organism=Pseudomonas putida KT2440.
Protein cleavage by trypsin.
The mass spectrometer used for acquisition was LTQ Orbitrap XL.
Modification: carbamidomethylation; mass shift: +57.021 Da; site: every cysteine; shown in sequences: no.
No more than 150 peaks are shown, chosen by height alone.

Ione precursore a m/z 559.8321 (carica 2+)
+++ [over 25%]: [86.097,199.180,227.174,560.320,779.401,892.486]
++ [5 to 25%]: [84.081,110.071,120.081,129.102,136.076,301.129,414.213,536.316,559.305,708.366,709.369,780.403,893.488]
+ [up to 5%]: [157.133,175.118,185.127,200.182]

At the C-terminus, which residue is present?
R (arginine).

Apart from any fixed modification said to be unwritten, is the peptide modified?
No, none to report.

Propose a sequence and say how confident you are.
{"LLIAGDTLFR": "almost certain, 99%"}

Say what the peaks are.
y1 at 175.118; y4 at 536.316; y6 at 708.366; y7 at 779.401; y8 at 892.486; b2 at 227.174; a2 at 199.180; int(IA-CO) at 157.133; int(IA) at 185.127; imm L/I at 86.097; imm F at 120.081; a2 isotope at 200.182; y6 isotope at 709.369; y7 isotope at 780.403; y8 isotope at 893.488

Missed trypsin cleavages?
No.

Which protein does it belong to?
Metallo-beta-lactamase family protein (PP_0772, Q88PS6), residues 150 to 159.